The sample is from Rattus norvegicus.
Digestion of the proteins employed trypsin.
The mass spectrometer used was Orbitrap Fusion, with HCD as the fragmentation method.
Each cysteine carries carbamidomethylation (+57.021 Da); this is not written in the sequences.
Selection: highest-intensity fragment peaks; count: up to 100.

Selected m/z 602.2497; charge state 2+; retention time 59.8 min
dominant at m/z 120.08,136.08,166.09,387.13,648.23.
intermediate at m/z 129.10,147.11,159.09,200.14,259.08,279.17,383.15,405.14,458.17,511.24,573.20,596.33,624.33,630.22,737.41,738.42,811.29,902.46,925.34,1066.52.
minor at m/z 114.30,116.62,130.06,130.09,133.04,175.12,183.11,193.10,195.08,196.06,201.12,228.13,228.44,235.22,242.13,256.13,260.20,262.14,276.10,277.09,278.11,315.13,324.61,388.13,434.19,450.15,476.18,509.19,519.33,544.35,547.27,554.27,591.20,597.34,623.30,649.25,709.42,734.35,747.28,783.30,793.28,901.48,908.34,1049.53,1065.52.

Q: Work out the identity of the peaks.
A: 166.09 -> y1 | 279.17 -> y2 | 277.09 -> b2 | 405.14 -> b3 | 476.18 -> b4 | 591.20 -> b5 | 648.23 -> b6 | 811.29 -> b7 | 925.34 -> b8 | 259.08 -> b2-H2O | 387.13 -> b3-H2O | 458.17 -> b4-H2O | 573.20 -> b5-H2O | 630.22 -> b6-H2O | 793.28 -> b7-H2O | 200.14 -> internal NI-CO | 228.13 -> internal NI | 278.11 -> internal YN | 315.13 -> internal QAD | 120.08 -> F immonium | 136.08 -> Y immonium

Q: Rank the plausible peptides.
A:
  EM(ox)QADGYNIF (prob. 99%)

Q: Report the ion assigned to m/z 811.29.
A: Ion: b7. m/z: 811.29. Corresponds to the first 7 residues (EMQADGY), charge 1+.

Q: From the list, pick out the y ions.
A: y1 and y2.